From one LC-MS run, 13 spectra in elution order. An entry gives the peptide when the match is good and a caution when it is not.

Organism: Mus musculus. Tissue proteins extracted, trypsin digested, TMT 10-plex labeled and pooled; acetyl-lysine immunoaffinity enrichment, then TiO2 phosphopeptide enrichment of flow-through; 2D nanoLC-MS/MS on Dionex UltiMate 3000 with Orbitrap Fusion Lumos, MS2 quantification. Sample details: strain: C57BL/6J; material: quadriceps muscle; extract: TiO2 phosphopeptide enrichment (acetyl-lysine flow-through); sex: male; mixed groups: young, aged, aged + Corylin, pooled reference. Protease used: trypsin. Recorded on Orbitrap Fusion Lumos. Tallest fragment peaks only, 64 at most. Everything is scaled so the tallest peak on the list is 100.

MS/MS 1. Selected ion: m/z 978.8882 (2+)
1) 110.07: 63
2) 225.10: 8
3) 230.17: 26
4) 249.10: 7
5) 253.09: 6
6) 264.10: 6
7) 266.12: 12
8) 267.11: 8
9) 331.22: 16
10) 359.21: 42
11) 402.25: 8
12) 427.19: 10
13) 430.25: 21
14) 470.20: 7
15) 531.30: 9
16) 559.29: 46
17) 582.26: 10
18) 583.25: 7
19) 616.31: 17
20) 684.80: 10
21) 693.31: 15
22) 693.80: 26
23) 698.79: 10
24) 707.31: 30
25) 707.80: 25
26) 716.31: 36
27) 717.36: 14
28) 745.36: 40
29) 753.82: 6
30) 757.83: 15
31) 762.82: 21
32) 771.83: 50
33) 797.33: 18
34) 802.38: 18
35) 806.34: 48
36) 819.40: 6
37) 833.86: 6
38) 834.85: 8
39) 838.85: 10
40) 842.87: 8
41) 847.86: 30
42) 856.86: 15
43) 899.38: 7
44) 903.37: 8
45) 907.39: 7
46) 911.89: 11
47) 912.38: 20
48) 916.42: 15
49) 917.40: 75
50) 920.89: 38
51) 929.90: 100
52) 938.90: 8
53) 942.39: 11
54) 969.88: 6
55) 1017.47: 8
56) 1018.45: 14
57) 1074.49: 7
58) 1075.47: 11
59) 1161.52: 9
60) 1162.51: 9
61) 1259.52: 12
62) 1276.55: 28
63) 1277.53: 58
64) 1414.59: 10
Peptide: (tmt)-EAEGEGNTGSDHQST(ph)E
Posterior probability: 55%
Other possibilities: (tmt)-EAEGEGNTGSDHQS(ph)TE, 45%
Ions assigned for the first candidate: 110.07: H immonium, 225.10: DH-CO internal, 230.17: tag ion, 253.09: DH internal, 266.12: HQ internal, 331.22: a1, 359.21: b1, 402.25: a2, 430.25: b2, 531.30: a3, 559.29: b3, 583.25: y5-H3PO4, 616.31: b4, 698.79: b12-NH3^2, 707.31: b12^2, 717.36: a5, 745.36: b5, 762.82: b13-NH3^2, 802.38: b6, 806.34: b14-NH3^2, 916.42: b7, 929.90: precursor-H3PO4^2, 969.88: precursor-H2O^2, 1017.47: b8, 1074.49: b9, 1161.52: b10, 1259.52: b11-NH3, 1276.55: b11

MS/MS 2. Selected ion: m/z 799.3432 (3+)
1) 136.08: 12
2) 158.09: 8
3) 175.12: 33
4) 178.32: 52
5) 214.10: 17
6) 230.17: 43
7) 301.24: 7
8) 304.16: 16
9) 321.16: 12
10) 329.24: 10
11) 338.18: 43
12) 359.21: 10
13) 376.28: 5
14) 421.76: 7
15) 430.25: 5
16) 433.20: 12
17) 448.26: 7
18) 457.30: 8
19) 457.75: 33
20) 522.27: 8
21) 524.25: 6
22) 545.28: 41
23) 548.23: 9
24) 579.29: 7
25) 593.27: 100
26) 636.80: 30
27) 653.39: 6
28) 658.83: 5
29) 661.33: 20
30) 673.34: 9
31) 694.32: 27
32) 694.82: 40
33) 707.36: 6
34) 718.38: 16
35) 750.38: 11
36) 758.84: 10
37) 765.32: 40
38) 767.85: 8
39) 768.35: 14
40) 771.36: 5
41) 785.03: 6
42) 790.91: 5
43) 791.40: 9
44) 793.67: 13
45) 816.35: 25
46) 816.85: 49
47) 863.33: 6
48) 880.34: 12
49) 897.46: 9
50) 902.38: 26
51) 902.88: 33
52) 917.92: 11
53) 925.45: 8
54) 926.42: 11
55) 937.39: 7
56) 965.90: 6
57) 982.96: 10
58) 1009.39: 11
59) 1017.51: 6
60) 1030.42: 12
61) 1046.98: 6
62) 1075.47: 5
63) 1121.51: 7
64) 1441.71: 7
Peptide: (tmt)-VQGREDENDDEDGDS(-h2o)GEYR
Posterior probability: 90%
Ions assigned: 136.08: Y immonium, 158.09: y1-NH3, 175.12: y1, 230.17: tag ion, 301.24: a1, 321.16: y2-NH3, 329.24: b1, 338.18: y2, 457.30: b2, 457.75: b6^2, 522.27: b7^2, 524.25: y4, 579.29: b8^2, 593.27: y5, 636.80: b9^2, 653.39: b4-NH3, 694.32: b10^2, 694.82: b10^2 13C, 758.84: b11^2, 765.32: y7, 793.67: precursor-NH3^3, 816.35: b12^2, 816.85: b12^2 13C, 880.34: y8, 897.46: b6-NH3, 902.38: b14^2, 902.88: b14^2 13C, 1009.39: y9

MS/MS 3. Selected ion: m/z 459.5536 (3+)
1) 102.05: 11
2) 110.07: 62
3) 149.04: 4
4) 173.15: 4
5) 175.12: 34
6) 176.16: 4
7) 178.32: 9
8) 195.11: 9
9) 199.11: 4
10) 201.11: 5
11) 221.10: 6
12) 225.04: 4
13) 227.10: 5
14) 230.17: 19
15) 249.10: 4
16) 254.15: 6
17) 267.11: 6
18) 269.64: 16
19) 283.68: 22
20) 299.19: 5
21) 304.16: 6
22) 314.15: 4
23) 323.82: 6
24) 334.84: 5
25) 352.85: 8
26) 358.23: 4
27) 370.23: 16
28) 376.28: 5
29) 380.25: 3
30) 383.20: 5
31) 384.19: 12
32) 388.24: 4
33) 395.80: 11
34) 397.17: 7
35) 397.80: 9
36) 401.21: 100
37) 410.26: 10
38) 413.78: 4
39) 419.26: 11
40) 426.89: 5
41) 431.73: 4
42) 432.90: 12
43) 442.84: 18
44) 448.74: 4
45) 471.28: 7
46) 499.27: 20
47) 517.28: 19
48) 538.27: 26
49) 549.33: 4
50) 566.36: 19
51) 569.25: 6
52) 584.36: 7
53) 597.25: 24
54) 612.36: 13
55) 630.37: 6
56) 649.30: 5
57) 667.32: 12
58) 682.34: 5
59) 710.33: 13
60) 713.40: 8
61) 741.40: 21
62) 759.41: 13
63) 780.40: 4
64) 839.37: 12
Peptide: (tmt)-S(ph)AQ(deam)LEHPER
Posterior probability: 90%
Ions assigned: 102.05: E immonium, 110.07: H immonium, 175.12: y1, 199.11: PE-CO internal, 201.11: y3^2, 227.10: PE internal, 230.17: tag ion, 249.10: EH-H2O internal, 267.11: EH internal, 269.64: y4^2, 304.16: y2, 370.23: b2-H3PO4, 383.20: y3-H2O, 384.19: y3-NH3, 397.17: b1, 401.21: y3, 426.89: precursor-H3PO4^3, 499.27: b3-H3PO4, 538.27: y4, 569.25: a3, 597.25: b3, 612.36: b4-H3PO4, 649.30: y5-H2O, 667.32: y5, 682.34: a4, 710.33: b4, 741.40: b5-H3PO4, 780.40: y6, 839.37: b5

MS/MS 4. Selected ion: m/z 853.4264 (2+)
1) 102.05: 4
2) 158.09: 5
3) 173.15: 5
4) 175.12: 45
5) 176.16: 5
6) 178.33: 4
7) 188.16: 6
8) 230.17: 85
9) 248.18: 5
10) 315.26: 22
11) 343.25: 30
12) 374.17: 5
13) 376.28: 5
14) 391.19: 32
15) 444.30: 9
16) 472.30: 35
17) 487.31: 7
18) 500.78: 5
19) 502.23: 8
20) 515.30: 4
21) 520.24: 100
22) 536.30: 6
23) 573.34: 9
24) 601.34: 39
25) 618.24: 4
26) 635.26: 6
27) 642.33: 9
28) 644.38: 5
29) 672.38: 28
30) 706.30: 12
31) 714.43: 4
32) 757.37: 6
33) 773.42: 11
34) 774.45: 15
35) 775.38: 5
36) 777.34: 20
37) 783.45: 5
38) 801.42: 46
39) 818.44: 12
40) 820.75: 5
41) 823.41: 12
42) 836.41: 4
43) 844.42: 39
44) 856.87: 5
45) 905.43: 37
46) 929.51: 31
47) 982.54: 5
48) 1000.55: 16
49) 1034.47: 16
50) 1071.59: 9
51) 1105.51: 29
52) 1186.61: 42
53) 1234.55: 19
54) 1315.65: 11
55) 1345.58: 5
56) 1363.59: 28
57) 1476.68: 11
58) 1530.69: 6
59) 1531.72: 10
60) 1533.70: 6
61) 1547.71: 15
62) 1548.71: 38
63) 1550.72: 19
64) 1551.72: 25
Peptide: LEEAEK(tmt)AADESER
Posterior probability: 99%
Ions assigned: 102.05: E immonium, 158.09: y1-NH3, 175.12: y1, 230.17: tag ion, 374.17: y3-NH3, 391.19: y3, 500.78: b7^2, 502.23: y4-H2O, 520.24: y4, 536.30: b8^2, 618.24: y5-NH3, 635.26: y5, 706.30: y6, 757.37: b12-H2O^2, 777.34: y7, 844.42: precursor-H2O^2, 929.51: b6, 982.54: b7-H2O, 1000.55: b7, 1071.59: b8, 1186.61: b9, 1315.65: b10, 1531.72: b12

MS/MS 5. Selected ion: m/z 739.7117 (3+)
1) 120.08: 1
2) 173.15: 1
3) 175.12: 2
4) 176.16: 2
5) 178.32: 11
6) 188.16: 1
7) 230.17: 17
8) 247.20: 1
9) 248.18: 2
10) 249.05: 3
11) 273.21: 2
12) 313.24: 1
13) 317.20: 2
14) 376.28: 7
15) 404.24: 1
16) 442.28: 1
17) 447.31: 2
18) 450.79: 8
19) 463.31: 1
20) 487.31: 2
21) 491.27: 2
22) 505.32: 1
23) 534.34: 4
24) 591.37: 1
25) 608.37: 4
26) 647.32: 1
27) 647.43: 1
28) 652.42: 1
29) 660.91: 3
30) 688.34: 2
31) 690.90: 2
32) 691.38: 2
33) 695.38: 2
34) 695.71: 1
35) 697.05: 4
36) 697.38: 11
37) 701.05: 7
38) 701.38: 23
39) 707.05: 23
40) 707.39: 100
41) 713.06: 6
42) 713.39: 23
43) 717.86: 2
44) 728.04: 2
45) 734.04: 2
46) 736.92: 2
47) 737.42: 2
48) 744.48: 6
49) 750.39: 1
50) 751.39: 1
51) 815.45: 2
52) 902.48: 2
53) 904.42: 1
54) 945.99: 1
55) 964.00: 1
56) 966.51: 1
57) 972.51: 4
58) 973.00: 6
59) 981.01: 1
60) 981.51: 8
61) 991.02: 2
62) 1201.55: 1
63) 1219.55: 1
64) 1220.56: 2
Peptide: (tmt)-SSSS(ph)SQESLN(deam)RPLSAK(tmt)
Posterior probability: 90%
Ions assigned: 230.17: tag ion, 317.20: b1, 376.28: y1, 404.24: b2, 442.28: y6-NH3^2, 447.31: y2, 450.79: y6^2, 491.27: b3, 534.34: y3, 608.37: y9^2, 647.32: b5-H3PO4, 647.43: y4, 688.34: b11-H3PO4^2, 707.05: precursor-H3PO4^3, 734.04: precursor-NH3^3, 736.92: y11^2, 737.42: y11^2 13C, 744.48: y5, 904.42: b7-H3PO4, 1219.55: b10-H3PO4, 1220.56: b10-H3PO4 13C

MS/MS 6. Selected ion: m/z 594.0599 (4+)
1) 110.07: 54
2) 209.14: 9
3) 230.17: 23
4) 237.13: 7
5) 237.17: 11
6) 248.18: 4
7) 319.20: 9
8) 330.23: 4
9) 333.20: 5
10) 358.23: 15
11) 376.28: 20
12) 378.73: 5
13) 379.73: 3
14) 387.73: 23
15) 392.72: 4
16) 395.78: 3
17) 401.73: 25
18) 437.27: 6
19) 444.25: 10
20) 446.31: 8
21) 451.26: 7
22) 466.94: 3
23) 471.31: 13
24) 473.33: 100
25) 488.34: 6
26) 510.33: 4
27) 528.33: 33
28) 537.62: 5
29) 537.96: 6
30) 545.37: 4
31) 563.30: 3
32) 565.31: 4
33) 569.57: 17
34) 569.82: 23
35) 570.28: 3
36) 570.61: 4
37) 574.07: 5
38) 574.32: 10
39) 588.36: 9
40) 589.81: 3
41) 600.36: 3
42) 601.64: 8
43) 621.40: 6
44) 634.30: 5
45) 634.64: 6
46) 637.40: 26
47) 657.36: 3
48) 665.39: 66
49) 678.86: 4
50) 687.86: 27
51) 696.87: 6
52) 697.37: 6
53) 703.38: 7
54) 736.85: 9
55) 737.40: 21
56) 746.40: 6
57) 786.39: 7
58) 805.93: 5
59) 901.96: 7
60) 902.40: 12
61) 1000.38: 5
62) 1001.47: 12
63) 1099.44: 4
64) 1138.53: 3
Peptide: (tmt)-QLGHHVGFRS(ph)LQ(deam)DDPK(tmt)
Posterior probability: 90%
Ions assigned: 110.07: H immonium, 209.14: HV-CO internal, 230.17: tag ion, 237.13: HV internal, 237.17: y2^2, 330.23: a1, 333.20: b4^2, 358.23: b1, 376.28: y1, 392.72: b5-H2O^2, 401.73: b5^2, 451.26: b6^2, 471.31: b2, 473.33: y2, 528.33: b3, 569.57: precursor-H3PO4^4, 569.82: precursor-H3PO4^4 13C, 570.28: y12^3, 570.61: y12^3 13C, 588.36: y3, 589.81: precursor-NH3^4, 634.30: b14^3, 634.64: b14^3 13C, 637.40: a4, 665.39: b4, 687.86: y10-H3PO4^2, 703.38: y4, 736.85: y10^2, 737.40: y11-H3PO4^2, 786.39: y11^2, 805.93: y12-H3PO4^2, 901.96: b14-H3PO4^2

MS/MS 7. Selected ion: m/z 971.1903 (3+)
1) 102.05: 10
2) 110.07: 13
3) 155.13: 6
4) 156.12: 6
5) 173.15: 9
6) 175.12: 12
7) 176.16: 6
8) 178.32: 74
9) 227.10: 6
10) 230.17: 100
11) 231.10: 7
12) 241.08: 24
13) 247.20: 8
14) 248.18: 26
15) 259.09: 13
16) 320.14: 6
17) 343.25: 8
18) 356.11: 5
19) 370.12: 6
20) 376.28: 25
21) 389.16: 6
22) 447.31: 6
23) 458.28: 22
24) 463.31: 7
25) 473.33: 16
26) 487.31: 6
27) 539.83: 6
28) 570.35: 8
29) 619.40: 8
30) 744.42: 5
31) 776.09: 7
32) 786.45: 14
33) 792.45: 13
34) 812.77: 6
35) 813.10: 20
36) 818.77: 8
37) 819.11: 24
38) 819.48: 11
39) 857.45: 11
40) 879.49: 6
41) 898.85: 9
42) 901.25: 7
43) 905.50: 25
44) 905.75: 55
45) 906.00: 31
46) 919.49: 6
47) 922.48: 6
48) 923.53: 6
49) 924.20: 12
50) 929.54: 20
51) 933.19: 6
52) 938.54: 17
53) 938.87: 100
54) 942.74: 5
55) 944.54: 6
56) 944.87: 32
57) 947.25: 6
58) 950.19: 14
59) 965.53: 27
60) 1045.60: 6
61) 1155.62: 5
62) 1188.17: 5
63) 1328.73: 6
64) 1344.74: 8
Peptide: (tmt)-LN(deam)ERHY(ph)GGLTGLNK(tmt)AETAAK(tmt)
Posterior probability: 75%
Ions assigned: 102.05: E immonium, 110.07: H immonium, 230.17: tag ion, 343.25: b1, 376.28: y1, 447.31: y2, 458.28: b2, 619.40: y4, 818.77: y18^3, 819.48: y6, 938.54: precursor-H3PO4^3, 965.53: precursor-NH3^3

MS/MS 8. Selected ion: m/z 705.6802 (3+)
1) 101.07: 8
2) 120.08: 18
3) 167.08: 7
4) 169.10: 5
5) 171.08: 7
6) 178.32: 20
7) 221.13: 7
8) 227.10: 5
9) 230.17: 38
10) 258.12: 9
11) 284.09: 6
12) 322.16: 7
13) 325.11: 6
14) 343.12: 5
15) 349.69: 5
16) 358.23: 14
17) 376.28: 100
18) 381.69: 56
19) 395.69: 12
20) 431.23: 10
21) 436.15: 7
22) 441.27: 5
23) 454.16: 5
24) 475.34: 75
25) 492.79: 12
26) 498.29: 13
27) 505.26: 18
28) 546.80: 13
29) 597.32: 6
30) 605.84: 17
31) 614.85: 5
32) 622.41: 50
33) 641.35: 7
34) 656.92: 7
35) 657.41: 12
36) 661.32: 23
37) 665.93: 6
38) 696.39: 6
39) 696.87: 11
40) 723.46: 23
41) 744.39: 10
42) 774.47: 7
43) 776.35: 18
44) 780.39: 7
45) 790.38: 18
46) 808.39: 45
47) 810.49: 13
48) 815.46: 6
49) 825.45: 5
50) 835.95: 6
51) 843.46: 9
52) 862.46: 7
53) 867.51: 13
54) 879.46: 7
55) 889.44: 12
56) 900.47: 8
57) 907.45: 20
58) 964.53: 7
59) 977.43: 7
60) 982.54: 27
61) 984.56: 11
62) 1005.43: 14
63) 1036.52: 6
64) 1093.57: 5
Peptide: (tmt)-QM(ox)SS(ph)FVQN(deam)GSTFVK(tmt)
Posterior probability: 90%
Ions assigned: 101.07: Q immonium, 120.08: F immonium, 230.17: tag ion, 358.23: b1, 376.28: y1, 441.27: b2-CH4SO, 475.34: y2, 505.26: b2, 546.80: y8-H2O^2, 622.41: y3, 661.32: b4-H3PO4, 723.46: y4, 808.39: b5-H3PO4, 810.49: y5, 867.51: y6, 907.45: b6-H3PO4, 964.53: y7-H2O, 977.43: a6, 982.54: y7, 1005.43: b6, 1093.57: y8-NH3

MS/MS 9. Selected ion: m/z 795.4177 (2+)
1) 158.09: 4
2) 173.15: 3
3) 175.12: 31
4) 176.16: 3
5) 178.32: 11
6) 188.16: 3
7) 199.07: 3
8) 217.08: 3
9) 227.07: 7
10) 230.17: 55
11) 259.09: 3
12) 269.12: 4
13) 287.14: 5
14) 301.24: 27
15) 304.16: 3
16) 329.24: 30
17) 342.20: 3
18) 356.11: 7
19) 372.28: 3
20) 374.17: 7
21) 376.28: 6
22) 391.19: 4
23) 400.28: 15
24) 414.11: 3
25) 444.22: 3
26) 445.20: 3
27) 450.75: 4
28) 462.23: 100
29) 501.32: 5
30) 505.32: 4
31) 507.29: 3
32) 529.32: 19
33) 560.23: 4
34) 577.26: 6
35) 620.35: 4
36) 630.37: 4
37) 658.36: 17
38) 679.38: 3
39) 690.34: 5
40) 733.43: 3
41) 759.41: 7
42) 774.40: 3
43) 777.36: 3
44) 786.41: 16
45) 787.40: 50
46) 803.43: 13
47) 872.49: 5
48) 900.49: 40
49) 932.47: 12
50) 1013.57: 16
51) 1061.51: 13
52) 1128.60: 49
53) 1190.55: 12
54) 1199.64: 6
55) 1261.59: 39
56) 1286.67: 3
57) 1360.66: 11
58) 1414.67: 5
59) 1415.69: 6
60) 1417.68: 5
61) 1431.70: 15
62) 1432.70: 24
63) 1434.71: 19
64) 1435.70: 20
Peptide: (tmt)-VAEQ(deam)ELLDASER
Posterior probability: 99%
Ions assigned: 158.09: y1-NH3, 175.12: y1, 199.07: SE-H2O internal, 217.08: SE internal, 230.17: tag ion, 259.09: EQ(deam) internal, 287.14: y2-NH3, 301.24: a1, 304.16: y2, 329.24: b1, 342.20: LLD internal, 372.28: a2, 374.17: y3-NH3, 391.19: y3, 400.28: b2, 444.22: y4-H2O, 445.20: y4-NH3, 462.23: y4, 501.32: a3, 529.32: b3, 560.23: y5-NH3, 577.26: y5, 630.37: a4, 658.36: b4, 690.34: y6, 759.41: a5, 786.41: precursor-H2O^2, 787.40: b5, 803.43: y7, 872.49: a6, 900.49: b6, 932.47: y8, 1013.57: b7, 1061.51: y9, 1128.60: b8, 1190.55: y10, 1199.64: b9, 1261.59: y11, 1286.67: b10

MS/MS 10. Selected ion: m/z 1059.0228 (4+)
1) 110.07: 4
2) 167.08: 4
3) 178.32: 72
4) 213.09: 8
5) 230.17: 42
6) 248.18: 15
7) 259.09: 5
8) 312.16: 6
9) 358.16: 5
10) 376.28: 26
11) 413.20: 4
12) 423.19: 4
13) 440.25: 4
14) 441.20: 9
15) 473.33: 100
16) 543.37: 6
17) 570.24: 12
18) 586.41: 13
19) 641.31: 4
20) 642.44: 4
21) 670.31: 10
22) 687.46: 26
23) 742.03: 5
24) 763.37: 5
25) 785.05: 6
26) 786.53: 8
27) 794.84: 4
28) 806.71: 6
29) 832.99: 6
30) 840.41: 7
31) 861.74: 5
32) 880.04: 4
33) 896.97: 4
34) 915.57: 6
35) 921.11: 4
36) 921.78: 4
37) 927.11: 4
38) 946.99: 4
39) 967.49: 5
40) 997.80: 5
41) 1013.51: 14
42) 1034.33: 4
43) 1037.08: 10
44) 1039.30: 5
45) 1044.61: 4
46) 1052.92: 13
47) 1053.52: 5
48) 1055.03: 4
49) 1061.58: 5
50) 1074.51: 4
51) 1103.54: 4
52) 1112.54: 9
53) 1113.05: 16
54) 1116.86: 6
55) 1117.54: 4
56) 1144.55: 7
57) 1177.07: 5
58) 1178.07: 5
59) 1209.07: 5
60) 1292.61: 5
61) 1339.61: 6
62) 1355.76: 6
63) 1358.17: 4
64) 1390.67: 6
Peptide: (tmt)-GHREEEQEDLTK(tmt)DM(ox)DEPS(ph)PVPN(deam)VEEVTLPK(tmt) via the M+1 peak
Posterior probability: 75%
Other possibilities: (tmt)-GHREEEQEDLTK(tmt)DM(ox)DEPS(ph)PVPNVEEVTLPK(tmt) via the M+2 peak, 15%
Ions assigned for the first candidate: 110.07: H immonium, 213.09: PN(deam) internal, 230.17: tag ion, 259.09: EE internal, 312.16: VPN(deam) internal, 358.16: EDL internal, 376.28: y1, 441.20: PN(deam)VE internal, 473.33: y2, 570.24: PN(deam)VEE internal, 586.41: y3, 670.31: b9^2, 687.46: y4, 763.37: b15^3, 786.53: y5, 915.57: y6, 946.99: b12-H2O^2, 967.49: b6, 1013.51: b13^2, 1044.61: y7, 1055.03: y17-H3PO4^2, 1112.54: y18-H3PO4^2, 1113.05: y18-H3PO4^2 13C, 1144.55: b15^2, 1209.07: b16^2, 1339.61: b9, 1355.76: y10

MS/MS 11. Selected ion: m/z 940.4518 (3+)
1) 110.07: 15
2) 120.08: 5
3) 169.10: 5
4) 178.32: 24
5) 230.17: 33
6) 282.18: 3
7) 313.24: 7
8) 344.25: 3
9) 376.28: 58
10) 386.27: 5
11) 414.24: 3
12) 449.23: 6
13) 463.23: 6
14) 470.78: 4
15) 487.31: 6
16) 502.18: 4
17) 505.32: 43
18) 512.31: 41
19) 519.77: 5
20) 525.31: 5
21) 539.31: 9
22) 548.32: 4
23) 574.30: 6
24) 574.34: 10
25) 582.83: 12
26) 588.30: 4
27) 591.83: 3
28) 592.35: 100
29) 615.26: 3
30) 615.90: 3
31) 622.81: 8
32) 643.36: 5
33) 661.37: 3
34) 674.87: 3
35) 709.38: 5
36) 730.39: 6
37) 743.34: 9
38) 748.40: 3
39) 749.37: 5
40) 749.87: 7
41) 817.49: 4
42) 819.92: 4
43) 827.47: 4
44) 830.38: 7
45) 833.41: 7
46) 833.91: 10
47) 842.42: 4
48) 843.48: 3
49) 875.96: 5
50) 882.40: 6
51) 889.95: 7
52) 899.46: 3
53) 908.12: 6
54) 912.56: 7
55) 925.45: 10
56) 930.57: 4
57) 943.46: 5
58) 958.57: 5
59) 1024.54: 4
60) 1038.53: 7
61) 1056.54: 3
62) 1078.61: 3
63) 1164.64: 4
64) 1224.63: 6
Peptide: (tmt)-RGS(ph)PAFLHSPSC(mmts)PAIISC(mmts)SEK(tmt) via the M+2 peak
Posterior probability: 95%
Ions assigned: 110.07: H immonium, 120.08: F immonium, 169.10: PA internal, 230.17: tag ion, 282.18: PAI internal, 376.28: y1, 386.27: b1, 414.24: b6-H3PO4^2, 463.23: b6^2, 470.78: b7-H3PO4^2, 487.31: y2-H2O, 502.18: PSC(mmts)PA internal, 505.32: y2, 512.31: b3-H3PO4, 519.77: b7^2, 539.31: b8-H3PO4^2, 574.34: y3-H2O, 582.83: b9-H3PO4^2, 588.30: b8^2, 592.35: y3, 615.26: PSC(mmts)PAI internal, 622.81: b9-H2O^2, 674.87: b11-H3PO4^2, 749.37: b12-H3PO4^2, 749.87: b12-H3PO4^2 13C, 827.47: b6-H3PO4, 833.41: b14-H3PO4^2, 833.91: b14-H3PO4^2 13C, 882.40: b14^2, 889.95: b15-H3PO4^2, 925.45: b6, 1038.53: b7, 1164.64: b9-H3PO4

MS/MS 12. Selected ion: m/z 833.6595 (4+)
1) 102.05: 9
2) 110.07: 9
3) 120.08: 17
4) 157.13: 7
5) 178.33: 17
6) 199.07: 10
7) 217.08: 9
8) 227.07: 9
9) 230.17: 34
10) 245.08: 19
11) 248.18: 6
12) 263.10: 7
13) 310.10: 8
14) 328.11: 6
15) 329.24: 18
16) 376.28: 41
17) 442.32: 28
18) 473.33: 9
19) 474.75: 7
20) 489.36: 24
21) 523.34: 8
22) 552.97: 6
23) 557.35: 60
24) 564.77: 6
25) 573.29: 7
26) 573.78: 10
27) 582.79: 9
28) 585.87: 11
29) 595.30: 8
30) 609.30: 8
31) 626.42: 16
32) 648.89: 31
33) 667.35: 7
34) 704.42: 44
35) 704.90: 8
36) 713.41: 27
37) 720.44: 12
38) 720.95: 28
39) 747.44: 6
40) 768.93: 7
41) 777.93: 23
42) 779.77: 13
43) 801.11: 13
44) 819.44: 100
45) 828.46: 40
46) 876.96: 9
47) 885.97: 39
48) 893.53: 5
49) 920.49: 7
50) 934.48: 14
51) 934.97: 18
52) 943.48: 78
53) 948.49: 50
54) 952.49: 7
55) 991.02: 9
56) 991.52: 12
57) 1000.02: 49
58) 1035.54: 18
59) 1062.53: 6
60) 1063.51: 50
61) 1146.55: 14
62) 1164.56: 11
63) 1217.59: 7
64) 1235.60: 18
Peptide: (tmt)-VIDFDENTALDDTEEGS(ph)FRQLHLK(tmt) via the M+1 peak
Posterior probability: 75%
Other possibilities: (tmt)-VIDFDEN(deam)TALDDT(ph)EEGSFRQLHLK(tmt), 20%
Ions assigned for the first candidate: 102.05: E immonium, 110.07: H immonium, 120.08: F immonium, 199.07: DT-H2O internal, 217.08: DT internal, 227.07: DE-H2O internal, 230.17: tag ion, 245.08: DE internal, 263.10: DF internal, 329.24: b1, 376.28: y1, 442.32: b2, 489.36: y2, 557.35: b3, 585.87: y7^2, 626.42: y3, 648.89: y9-H3PO4^2, 704.42: b4, 713.41: y10-H3PO4^2, 777.93: y11-H3PO4^2, 819.44: b5, 828.46: y12-H3PO4^2, 885.97: y13-H3PO4^2, 920.49: a6, 943.48: y14-H3PO4^2, 948.49: b6, 1000.02: y15-H3PO4^2, 1035.54: y16-H3PO4^2, 1062.53: b7, 1146.55: b8-NH3, 1217.59: b9-NH3

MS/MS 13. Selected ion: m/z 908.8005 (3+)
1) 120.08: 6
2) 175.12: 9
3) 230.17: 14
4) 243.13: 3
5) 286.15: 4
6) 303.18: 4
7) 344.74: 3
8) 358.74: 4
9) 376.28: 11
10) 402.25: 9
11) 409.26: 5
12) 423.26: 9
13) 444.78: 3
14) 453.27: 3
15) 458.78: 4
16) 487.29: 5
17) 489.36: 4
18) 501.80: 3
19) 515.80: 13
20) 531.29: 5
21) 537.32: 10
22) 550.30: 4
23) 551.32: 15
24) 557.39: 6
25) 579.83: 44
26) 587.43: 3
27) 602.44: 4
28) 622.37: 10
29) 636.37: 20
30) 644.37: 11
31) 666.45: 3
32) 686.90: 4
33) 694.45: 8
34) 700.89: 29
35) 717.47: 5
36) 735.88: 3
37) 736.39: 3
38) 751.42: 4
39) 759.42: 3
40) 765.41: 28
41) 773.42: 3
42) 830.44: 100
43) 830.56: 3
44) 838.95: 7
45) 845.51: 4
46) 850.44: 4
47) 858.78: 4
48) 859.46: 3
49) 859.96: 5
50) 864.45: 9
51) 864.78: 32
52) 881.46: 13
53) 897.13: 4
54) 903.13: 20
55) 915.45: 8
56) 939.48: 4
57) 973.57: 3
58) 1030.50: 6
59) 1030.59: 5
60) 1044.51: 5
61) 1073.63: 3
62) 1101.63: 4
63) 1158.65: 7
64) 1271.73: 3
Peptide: (tmt)-K(tmt)EEAGGAGLEEFW(diox)GELEVQR
Posterior probability: 90%
Ions assigned: 120.08: F immonium, 175.12: y1, 230.17: tag ion, 243.13: LE internal, 286.15: y2-NH3, 303.18: y2, 358.74: b2^2, 402.25: y3, 423.26: b3^2, 458.78: b4^2, 487.29: b5^2, 515.80: b6^2, 531.29: y4, 551.32: b7^2, 579.83: b8^2, 587.43: b1, 636.37: b9^2, 644.37: y5, 700.89: b10^2, 765.41: b11^2, 773.42: y6, 830.44: y7, 838.95: b12^2, 845.51: b3, 903.13: precursor-NH3^3, 973.57: b5, 1030.50: y8-H2O, 1030.59: b6, 1073.63: a7, 1101.63: b7, 1158.65: b8, 1271.73: b9